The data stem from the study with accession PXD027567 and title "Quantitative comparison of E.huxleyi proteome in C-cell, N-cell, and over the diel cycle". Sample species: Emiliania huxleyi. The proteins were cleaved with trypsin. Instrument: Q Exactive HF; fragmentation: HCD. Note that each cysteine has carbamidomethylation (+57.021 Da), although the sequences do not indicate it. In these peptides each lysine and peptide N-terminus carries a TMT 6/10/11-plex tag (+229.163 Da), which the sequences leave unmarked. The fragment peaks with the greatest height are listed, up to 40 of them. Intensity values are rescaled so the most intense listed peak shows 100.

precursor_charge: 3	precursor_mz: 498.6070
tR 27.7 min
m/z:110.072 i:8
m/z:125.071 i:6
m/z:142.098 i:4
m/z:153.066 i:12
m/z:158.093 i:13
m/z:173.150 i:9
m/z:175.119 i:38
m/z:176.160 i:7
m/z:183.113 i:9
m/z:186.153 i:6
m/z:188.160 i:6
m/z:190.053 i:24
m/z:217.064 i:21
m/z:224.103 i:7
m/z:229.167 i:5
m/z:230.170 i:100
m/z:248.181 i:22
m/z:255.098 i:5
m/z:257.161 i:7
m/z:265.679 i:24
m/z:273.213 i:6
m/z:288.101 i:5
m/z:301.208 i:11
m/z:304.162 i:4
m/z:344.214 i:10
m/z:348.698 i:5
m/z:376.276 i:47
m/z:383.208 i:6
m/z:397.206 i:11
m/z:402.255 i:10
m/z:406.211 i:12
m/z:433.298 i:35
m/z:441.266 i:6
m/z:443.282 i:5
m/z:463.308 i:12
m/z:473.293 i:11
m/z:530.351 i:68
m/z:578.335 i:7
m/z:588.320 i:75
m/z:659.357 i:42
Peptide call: ATADAM(+15.99)SAPGK
Chance of being right: 99%
Modified residues: oxidation on M6; Theoretical neutral mass: 1492.7961 Da; Precursor error: +2.0 ppm; Intensity explained: 60%; Cleavages seen: 8 of 10; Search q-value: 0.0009; From protein: fructose-bisphosphate aldolase (EHUX00137_LOCUS43421, A0A6T0BKL7); Protein positions: 16-26; Protein's organism: Emiliania huxleyi
Peak identities:
* 230.17 = cleaved tag
* 265.68 = y3++
* 273.21 = a1
* 301.21 = b1
* 376.28 = y1
* 402.26 = b2
* 433.30 = y2
* 473.29 = b3
* 530.35 = y3
* 588.32 = b4
* 659.36 = b5